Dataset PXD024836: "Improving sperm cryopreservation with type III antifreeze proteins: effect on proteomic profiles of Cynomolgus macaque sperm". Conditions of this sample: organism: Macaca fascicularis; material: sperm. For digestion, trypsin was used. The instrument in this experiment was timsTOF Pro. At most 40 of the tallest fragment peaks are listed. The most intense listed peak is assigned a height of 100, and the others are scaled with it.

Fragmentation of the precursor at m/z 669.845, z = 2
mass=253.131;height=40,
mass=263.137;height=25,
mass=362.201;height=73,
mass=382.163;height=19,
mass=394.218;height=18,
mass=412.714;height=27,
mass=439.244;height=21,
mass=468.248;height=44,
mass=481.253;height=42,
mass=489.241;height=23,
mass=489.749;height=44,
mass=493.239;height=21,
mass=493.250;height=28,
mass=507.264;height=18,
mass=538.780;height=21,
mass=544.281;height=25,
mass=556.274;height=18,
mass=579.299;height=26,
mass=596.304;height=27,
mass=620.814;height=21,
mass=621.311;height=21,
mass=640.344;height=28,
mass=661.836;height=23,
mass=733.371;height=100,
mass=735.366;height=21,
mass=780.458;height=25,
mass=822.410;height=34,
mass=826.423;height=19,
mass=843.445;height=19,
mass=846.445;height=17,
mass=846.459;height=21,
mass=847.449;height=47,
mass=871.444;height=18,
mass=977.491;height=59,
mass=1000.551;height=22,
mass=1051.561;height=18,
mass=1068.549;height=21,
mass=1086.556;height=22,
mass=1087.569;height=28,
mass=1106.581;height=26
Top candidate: VYVMLHQKSPH (very high)
PTMs: none
Backbone bonds with an ion: 7 of 10
Precursor neutral mass: 1337.675 Da
Peak labels: y2 (253.131); b2 (263.137); b3 (362.201); HQK internal (394.218); y4 (468.248); VMLH internal (481.253); y8^2 (489.241); b4 (493.250); y9^2 (538.780); y5-NH3 (579.299); y5 (596.304); y6 (733.371); a7 (843.445); y7 (846.459); b7 (871.444); y8 (977.491); b9-H2O (1068.549); b9 (1086.556); b9 isotope (1087.569)